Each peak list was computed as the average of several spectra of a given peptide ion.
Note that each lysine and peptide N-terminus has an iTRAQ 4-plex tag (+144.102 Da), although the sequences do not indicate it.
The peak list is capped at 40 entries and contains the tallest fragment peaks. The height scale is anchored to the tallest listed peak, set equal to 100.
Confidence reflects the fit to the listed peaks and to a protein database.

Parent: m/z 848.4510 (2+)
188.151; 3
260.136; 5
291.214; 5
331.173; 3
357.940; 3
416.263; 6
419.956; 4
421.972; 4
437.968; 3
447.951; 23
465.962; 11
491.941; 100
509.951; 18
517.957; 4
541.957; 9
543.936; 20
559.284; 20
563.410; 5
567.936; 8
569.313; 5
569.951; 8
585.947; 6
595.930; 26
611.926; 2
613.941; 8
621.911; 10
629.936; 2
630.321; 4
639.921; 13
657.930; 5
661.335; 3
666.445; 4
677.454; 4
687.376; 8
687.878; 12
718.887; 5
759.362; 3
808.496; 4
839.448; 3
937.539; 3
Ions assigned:
  291.21 y1 +K
  563.41 y2 +K
  677.45 y3 +N
  808.50 y4 +M
  937.54 y5 +E
  569.31 y7 2+ +AE
  718.89 y10 2+ +AID
  260.14 b1 +D
  331.17 b2 +A
  559.28 b4 +ID
  630.32 b5 +A
  759.36 b6 +E
  416.26 a3
  839.45 parent-H2O 2+
Candidate: DAIDAEEMNKK [99%]
Order not shown by the fragments: I3-D4

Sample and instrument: Sample species: Plasmodium falciparum. Note that fragmentation was by HCD.